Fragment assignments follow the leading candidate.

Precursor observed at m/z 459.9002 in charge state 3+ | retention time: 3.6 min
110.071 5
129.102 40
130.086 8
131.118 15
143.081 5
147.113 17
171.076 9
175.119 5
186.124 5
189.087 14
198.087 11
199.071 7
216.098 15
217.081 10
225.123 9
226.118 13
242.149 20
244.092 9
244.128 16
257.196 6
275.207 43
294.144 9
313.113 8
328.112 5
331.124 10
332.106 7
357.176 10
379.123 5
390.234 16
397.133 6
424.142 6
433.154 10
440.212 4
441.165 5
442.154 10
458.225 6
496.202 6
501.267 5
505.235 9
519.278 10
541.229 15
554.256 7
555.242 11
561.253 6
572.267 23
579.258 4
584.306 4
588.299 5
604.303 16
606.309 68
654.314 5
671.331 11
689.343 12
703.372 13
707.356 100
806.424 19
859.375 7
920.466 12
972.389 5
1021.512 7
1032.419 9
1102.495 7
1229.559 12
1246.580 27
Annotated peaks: y1 +K = 147.113, y2 +K = 275.207, y3 +D = 390.234, y4 +E = 519.278, y5 +S = 606.309, y6 +T = 707.356, y7 +V = 806.424, y8 +N = 920.466, y9 +T = 1021.512, b2 +IQ = 242.149, b3 +D = 357.176, b4 +T = 458.225, b5 +N = 572.267, b6 +V = 671.331, y1-H2O = 129.102, y1-NH3 = 130.086, y2-H2O = 257.196, y4-H2O = 501.267, y5-H2O = 588.299, y6-H2O = 689.343, y11-H2O = 1246.580, b2-NH3 = 225.123, b4-H2O = 440.212, b5-H2O = 554.256, b5-NH3 = 555.242, b6-NH3 = 654.314, internal TS-H2O = 171.076, internal TS = 189.087, internal TN-H2O = 198.087, internal DT-H2O = 199.071, internal TN = 216.098, internal DT = 217.081, internal QD = 244.092, internal DK = 244.128, internal DTN-H2O = 313.113, internal DTN = 331.124, internal SED = 332.106, internal TSED = 433.154
Assignment: IQDTNVTSEDKK - 99%
PTMs: none | Molecular formula: C56H96N16O24 | Theoretical neutral mass: 1376.6783 Da | Precursor error: +0.3 ppm | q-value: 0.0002 | Precursor neutral mass: 1376.679 Da | Order taken from the database: I1-Q2

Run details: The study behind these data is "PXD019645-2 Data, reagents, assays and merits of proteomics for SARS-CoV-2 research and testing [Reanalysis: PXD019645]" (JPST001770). Peptides were generated by digestion with trypsin. Acquisition instrument: Orbitrap Fusion Lumos.